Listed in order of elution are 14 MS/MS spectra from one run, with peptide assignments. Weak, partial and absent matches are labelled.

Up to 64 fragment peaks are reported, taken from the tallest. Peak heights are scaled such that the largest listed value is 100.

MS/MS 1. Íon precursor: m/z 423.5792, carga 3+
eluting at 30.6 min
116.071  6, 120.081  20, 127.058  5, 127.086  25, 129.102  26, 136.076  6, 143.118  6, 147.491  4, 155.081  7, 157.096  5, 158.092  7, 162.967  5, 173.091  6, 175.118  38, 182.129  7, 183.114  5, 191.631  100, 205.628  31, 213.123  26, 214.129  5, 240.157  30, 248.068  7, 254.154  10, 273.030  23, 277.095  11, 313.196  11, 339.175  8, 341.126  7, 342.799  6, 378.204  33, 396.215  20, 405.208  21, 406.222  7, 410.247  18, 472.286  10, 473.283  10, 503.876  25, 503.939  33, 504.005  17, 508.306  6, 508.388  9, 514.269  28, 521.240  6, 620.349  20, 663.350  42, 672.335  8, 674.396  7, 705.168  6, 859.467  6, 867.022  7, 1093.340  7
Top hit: VRGPPVSC(cam)IKR, low
Peak identities:
175.118  y1
663.350  y5
859.467  y7
313.196  b3
410.247  b4
205.628  b4++
254.154  b5++
158.092  y1-NH3
120.081  b2-NH3++

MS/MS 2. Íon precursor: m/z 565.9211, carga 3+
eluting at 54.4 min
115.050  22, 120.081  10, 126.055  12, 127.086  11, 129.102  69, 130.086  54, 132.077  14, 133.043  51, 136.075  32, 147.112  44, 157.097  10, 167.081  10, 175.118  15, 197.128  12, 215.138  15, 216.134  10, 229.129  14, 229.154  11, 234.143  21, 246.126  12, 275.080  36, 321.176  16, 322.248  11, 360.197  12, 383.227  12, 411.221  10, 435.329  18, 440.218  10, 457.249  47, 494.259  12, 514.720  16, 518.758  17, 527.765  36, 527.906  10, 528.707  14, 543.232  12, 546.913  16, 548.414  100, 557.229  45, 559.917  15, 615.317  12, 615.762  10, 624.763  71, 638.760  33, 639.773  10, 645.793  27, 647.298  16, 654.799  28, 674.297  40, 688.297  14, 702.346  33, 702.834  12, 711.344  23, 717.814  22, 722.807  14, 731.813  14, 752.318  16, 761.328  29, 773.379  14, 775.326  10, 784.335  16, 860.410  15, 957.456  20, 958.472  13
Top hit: GGC(cam)ITLISSEGYVSSK + a calcium ion in place of two protons (+37.947 Da) (site open), low
Peak identities:
147.112  y1
234.143  y2
321.176  y3
654.799  y12++
711.344  y13++
527.906  y14+++
546.913  y15+++
115.050  b2
275.080  b3
129.102  y1-H2O
130.086  y1-NH3
216.134  y2-H2O
645.793  y12-H2O++
702.834  y13-NH3++
559.917  precursor-H2O+++
133.043  imm C(cam)
136.075  imm Y

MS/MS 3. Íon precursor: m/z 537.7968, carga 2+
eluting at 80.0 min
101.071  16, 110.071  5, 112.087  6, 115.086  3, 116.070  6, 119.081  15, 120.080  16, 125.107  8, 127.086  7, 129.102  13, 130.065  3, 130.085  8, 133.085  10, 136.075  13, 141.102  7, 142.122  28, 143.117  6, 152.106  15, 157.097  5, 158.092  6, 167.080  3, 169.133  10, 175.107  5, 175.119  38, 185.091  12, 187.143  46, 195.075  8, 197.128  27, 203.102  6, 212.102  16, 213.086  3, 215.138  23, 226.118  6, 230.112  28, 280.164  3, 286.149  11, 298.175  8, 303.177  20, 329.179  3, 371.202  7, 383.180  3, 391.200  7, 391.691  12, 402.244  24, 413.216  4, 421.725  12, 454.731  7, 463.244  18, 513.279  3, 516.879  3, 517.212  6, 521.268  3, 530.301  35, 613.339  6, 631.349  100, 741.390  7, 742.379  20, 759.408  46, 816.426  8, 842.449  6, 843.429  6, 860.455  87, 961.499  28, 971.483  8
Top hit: LTTQTQVQR, high
Modifications: none
Peak identities:
175.119  y1
303.177  y2
402.244  y3
530.301  y4
631.349  y5
759.408  y6
860.455  y7
961.499  y8
215.138  b2
158.092  y1-NH3
286.149  y2-NH3
513.279  y4-NH3
613.339  y5-H2O
741.390  y6-H2O
742.379  y6-NH3
371.202  y6-H2O++
842.449  y7-H2O
843.429  y7-NH3
421.725  y7-H2O++
197.128  b2-H2O
298.175  b3-H2O
187.143  a2
175.107  internal-TT-CO
185.091  internal-TT-H2O
203.102  internal-TT
212.102  internal-TQ-H2O
230.112  internal-TQ
329.179  internal-TQV
101.071  imm Q
112.087  imm R-NH3

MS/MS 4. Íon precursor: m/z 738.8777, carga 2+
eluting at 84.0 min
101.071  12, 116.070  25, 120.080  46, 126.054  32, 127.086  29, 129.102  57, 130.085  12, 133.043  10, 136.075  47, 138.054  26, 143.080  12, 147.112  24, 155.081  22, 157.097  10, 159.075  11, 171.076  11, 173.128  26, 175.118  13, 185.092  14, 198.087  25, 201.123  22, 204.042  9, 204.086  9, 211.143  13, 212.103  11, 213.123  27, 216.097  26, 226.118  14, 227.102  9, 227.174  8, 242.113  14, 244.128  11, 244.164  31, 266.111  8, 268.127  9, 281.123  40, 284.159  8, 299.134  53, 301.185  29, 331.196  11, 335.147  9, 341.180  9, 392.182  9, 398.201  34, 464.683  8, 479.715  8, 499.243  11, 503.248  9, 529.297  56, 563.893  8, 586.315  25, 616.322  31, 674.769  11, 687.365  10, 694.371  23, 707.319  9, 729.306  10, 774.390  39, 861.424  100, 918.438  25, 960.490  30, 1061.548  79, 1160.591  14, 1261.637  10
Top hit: (cam)-GTTVTVSSASPTSPK, medium
Peak identities:
147.112  y1
244.164  y2
331.196  y3
529.297  y5
687.365  y7
774.390  y8
960.490  y10
1061.548  y11
1160.591  y12
1261.637  y13
216.097  b2
616.322  b6
861.424  b9
129.102  y1-H2O
130.085  y1-NH3
198.087  b2-H2O
299.134  b3-H2O
398.201  b4-H2O
499.243  b5-H2O
157.097  internal-SP-CO
159.075  internal-SA
173.128  internal-TV-CO
185.092  internal-SP
201.123  internal-TV

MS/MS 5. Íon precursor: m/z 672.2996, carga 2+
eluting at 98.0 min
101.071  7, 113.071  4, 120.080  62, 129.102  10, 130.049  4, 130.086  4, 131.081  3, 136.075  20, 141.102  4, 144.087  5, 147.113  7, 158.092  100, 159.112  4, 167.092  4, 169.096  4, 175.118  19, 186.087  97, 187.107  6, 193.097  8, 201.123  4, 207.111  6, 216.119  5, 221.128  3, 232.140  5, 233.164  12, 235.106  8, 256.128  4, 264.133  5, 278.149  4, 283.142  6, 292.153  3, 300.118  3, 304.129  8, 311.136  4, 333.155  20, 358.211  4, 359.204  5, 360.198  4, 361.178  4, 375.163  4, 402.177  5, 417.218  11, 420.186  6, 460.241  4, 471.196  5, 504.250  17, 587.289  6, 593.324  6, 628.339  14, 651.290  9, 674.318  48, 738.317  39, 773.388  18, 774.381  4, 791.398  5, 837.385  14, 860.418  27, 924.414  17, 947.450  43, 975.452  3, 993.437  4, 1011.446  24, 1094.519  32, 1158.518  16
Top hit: (cam)-GAFSSVSM(ox)SGGAGR, medium
Peak identities:
175.118  y1
232.140  y2
360.198  y4
417.218  y5
504.250  y6
651.290  y7
738.317  y8
837.385  y9
924.414  y10
1011.446  y11
1158.518  y12
186.087  b2
333.155  b3
420.186  b4
587.289  y7-CH4SO
674.318  y8-CH4SO
773.388  y9-CH4SO
860.418  y10-CH4SO
947.450  y11-CH4SO
993.437  y11-H2O
1094.519  y12-CH4SO
402.177  b4-H2O
158.092  a2
159.112  internal-SV-CO
169.096  internal-SV-H2O
187.107  internal-SV
207.111  internal-FS-CO
235.106  internal-FS
120.080  imm F

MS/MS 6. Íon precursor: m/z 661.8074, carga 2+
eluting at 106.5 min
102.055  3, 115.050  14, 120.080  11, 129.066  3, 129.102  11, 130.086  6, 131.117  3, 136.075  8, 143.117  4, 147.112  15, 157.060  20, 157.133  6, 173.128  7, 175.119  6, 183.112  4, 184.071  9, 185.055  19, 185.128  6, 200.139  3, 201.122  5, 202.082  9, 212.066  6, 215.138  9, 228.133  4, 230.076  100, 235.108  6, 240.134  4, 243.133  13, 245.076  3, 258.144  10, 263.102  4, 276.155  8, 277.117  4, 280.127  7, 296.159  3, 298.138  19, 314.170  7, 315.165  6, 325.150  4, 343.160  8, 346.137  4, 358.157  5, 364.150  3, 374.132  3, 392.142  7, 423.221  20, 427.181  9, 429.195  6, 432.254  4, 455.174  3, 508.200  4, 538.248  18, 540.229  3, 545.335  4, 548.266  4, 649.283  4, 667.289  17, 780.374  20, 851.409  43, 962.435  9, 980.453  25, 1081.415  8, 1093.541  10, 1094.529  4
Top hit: NN(deam)LEALEDFEK, medium or N(deam)NLEALEDFEK, very low
Too few site-determining ions to place the modification firmly.
Peak identities (best match):
147.112  y1
276.155  y2
423.221  y3
538.248  y4
667.289  y5
780.374  y6
851.409  y7
980.453  y8
1093.541  y9
230.076  b2
343.160  b3
129.102  y1-H2O
130.086  y1-NH3
258.144  y2-H2O
649.283  y5-H2O
962.435  y8-H2O
212.066  b2-H2O
325.150  b3-H2O
455.174  b4-NH3
202.082  a2
315.165  a3
157.133  internal-AL-CO
185.128  internal-AL
215.138  internal-LE-CO
235.108  internal-DF-CO
243.133  internal-LE
245.076  internal-ED
263.102  internal-DF
277.117  internal-FE
296.159  internal-LEA-H2O
314.170  internal-LEA
358.157  internal-N(deam)LE
374.132  internal-EDF-H2O
392.142  internal-EDF
429.195  internal-N(deam)LEA
102.055  imm E
120.080  imm F

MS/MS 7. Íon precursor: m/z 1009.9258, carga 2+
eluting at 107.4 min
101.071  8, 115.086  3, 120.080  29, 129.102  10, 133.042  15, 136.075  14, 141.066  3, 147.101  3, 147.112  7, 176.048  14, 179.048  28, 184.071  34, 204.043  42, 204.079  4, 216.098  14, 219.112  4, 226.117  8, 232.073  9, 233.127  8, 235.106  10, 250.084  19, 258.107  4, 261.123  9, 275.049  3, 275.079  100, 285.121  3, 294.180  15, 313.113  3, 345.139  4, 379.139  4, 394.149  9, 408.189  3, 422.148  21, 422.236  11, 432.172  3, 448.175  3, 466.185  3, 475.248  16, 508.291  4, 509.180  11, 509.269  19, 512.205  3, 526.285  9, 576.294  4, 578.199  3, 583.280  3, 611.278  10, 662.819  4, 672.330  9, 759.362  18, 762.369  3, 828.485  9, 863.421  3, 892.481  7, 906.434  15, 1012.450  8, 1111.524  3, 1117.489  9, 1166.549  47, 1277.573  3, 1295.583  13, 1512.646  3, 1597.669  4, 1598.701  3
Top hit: (carb)-C(cam)AFSSQEPYFSYSGAFK, fairly high
Modifications: carbamylation on the N-terminus and carbamidomethylation on C1
Peak identities:
147.112  y1
294.180  y2
422.236  y4
509.269  y5
672.330  y6
759.362  y7
906.434  y8
1166.549  y10
1295.583  y11
204.043  b1
275.079  b2
422.148  b3
509.180  b4
129.102  y1-H2O
1277.573  y11-H2O
578.199  b5-H2O
176.048  a1
394.149  a3
216.098  internal-SQ
219.112  internal-AF
233.127  internal-PY-CO
235.106  internal-FS
258.107  internal-QE
261.123  internal-PY
345.139  internal-SQE
408.189  internal-PYF
432.172  internal-SSQE
101.071  imm Q
120.080  imm F
133.042  imm C(cam)
136.075  imm Y

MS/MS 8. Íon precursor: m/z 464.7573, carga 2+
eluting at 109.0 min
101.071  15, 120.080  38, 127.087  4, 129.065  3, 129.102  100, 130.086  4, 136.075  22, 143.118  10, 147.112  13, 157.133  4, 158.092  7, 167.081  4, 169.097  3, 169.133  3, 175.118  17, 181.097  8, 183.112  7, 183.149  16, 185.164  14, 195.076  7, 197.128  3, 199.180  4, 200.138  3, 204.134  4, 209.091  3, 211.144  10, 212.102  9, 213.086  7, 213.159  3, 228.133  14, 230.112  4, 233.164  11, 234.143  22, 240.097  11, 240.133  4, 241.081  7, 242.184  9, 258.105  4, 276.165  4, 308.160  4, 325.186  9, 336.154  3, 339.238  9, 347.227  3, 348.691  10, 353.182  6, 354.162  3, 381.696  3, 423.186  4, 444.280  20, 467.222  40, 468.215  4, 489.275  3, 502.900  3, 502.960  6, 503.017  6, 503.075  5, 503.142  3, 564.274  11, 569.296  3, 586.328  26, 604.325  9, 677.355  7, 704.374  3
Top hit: QELNPLKS, high
Modifications: none
Peak identities:
234.143  y2
347.227  y3
444.280  y4
258.105  b2
240.097  b2-H2O
241.081  b2-NH3
353.182  b3-H2O
354.162  b3-NH3
467.222  b4-H2O
468.215  b4-NH3
564.274  b5-H2O
677.355  b6-H2O
101.071  a1
230.112  a2
325.186  internal-LNP
339.238  internal-PLK

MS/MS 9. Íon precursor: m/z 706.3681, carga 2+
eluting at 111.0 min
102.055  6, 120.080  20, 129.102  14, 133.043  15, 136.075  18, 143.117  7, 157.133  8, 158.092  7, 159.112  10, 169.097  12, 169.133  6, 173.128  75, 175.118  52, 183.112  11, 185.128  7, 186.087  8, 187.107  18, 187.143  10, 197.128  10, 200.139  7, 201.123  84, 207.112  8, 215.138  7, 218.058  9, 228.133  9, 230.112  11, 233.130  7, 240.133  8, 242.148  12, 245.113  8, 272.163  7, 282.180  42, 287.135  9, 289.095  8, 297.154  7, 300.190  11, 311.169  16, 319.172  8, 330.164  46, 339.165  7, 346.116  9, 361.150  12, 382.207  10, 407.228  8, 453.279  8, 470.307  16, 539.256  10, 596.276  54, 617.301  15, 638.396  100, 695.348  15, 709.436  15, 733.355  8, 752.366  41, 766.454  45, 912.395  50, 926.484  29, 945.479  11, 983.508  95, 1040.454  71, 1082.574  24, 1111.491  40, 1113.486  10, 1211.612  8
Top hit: SLEVGC(cam)GAPAPVVR, high
Modifications: carbamidomethylation on C6
Peak identities:
175.118  y1
470.307  y4
638.396  y6
709.436  y7
766.454  y8
926.484  y9
983.508  y10
1082.574  y11
1211.612  y12
201.123  b2
330.164  b3
158.092  y1-NH3
453.279  y4-NH3
183.112  b2-H2O
173.128  a2
169.097  internal-AP
169.133  internal-PV-CO
197.128  internal-PV
218.058  internal-GC(cam)
240.133  internal-APA
289.095  internal-C(cam)GA
297.154  internal-GAPA
346.116  internal-GC(cam)GA
102.055  imm E
133.043  imm C(cam)

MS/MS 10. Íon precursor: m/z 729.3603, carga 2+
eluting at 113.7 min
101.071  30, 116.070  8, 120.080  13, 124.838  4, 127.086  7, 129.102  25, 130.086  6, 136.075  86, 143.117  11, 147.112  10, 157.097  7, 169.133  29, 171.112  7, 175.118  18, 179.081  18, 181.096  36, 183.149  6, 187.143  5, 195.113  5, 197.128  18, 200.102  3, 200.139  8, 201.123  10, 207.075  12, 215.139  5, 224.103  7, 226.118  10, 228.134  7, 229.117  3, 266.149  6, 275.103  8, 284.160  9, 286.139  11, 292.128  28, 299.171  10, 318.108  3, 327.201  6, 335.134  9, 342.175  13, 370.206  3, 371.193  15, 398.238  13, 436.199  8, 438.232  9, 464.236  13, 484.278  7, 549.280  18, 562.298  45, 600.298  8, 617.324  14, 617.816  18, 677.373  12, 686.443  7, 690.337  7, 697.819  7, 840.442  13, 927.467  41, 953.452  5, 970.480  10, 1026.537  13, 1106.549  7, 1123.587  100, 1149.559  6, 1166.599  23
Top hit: no confident match

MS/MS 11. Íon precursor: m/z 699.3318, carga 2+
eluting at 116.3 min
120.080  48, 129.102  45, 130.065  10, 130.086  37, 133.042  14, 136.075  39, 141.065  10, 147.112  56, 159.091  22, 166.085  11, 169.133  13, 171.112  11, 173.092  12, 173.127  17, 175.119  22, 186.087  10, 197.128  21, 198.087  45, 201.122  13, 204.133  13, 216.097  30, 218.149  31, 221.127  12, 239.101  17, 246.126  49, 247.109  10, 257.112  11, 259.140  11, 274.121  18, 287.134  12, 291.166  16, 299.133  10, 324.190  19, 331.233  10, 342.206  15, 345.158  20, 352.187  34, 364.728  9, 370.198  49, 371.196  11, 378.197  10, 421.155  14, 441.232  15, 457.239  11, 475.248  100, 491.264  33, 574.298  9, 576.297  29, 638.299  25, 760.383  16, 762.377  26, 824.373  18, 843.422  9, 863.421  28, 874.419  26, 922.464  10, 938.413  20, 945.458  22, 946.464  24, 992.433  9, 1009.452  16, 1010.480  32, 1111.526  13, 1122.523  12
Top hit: ASGATFTWTPSSGK, fairly high
Modifications: none
Peak identities:
147.112  y1
204.133  y2
291.166  y3
378.197  y4
475.248  y5
576.297  y6
762.377  y7
863.421  y8
1010.480  y9
216.097  b3
287.134  b4
129.102  y1-H2O
130.086  y1-NH3
457.239  y5-H2O
141.065  b2-H2O
198.087  b3-H2O
259.140  a4
120.080  imm F
159.091  imm W

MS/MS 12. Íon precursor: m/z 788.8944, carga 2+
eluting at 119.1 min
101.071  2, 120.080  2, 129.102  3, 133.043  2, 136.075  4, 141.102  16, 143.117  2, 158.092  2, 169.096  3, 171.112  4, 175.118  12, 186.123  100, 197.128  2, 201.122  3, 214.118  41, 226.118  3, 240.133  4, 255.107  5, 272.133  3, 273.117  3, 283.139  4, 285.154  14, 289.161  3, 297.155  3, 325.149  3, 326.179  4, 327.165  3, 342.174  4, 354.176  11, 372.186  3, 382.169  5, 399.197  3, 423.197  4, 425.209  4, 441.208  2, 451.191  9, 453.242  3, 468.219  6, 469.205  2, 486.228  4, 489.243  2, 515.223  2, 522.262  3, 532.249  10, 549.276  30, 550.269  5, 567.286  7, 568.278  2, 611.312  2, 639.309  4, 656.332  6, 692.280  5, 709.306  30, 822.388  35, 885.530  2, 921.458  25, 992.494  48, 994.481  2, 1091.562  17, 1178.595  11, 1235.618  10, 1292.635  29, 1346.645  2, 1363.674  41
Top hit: (cam)-GVAGGSVAVLC(cam)PYNR, low
Peak identities:
175.118  y1
289.161  y2
549.276  y4
709.306  y5
822.388  y6
921.458  y7
992.494  y8
1091.562  y9
1178.595  y10
1235.618  y11
1292.635  y12
1363.674  y13
214.118  b2
285.154  b3
342.174  b4
399.197  b5
486.228  b6
656.332  b8
158.092  y1-NH3
272.133  y2-NH3
532.249  y4-NH3
692.280  y5-NH3
1346.645  y13-NH3
468.219  b6-H2O
567.286  b7-H2O
186.123  a2
143.117  internal-VA-CO
171.112  internal-VA
273.117  internal-AGGS
133.043  imm C(cam)
136.075  imm Y

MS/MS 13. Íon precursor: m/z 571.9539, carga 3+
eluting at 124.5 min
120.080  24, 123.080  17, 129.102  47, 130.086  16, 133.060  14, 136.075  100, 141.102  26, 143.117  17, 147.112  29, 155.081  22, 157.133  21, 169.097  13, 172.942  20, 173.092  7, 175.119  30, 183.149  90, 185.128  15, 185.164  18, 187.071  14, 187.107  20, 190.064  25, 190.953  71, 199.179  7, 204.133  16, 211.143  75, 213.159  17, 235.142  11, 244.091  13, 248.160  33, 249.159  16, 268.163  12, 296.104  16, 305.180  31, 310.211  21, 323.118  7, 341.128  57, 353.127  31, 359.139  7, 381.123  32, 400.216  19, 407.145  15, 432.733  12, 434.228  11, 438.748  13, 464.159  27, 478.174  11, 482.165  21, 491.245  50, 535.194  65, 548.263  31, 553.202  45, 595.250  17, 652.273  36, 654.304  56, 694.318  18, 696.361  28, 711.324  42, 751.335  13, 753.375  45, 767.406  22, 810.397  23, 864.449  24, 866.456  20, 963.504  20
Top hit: (cam)-C(cam)YTAVVPLVYGGETK, medium
Peak identities:
147.112  y1
248.160  y2
434.228  y4
491.245  y5
654.304  y6
753.375  y7
866.456  y8
963.504  y9
381.123  b2
482.165  b3
553.202  b4
652.273  b5
751.335  b6
129.102  y1-H2O
130.086  y1-NH3
464.159  b3-H2O
535.194  b4-H2O
190.064  a1
353.127  a2
244.091  internal-GGE
310.211  internal-VPL
136.075  imm Y

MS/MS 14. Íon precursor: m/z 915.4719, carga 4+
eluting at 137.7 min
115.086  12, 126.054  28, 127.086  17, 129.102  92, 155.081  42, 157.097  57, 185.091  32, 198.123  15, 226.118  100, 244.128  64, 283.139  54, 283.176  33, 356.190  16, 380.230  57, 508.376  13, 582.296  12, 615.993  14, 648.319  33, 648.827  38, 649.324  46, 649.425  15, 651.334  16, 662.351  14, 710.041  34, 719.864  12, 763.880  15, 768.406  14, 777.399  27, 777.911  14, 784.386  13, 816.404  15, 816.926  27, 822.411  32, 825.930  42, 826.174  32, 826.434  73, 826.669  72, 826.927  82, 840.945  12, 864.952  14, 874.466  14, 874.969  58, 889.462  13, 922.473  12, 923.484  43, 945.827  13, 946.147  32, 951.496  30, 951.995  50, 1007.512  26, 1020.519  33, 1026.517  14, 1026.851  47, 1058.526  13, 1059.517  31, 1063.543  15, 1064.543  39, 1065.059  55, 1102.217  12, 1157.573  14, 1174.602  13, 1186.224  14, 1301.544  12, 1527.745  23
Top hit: GFPC(cam)SLWVLFHFLTVQAARQNVDHSQEAAKAK with an M+3 precursor, low
Peak identities:
649.324  y12++
826.927  y15++
1026.517  y19++
129.102  y1-H2O
951.496  y9-H2O

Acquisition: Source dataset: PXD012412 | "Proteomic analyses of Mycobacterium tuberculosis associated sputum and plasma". Organisms in this study: Mycobacterium tuberculosis and Homo sapiens. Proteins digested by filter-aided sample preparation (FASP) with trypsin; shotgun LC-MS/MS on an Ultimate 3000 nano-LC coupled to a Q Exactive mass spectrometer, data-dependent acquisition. The sample: extract: FASP tryptic digest. The protease used was trypsin. Fragmentation: HCD; instrument: Q Exactive.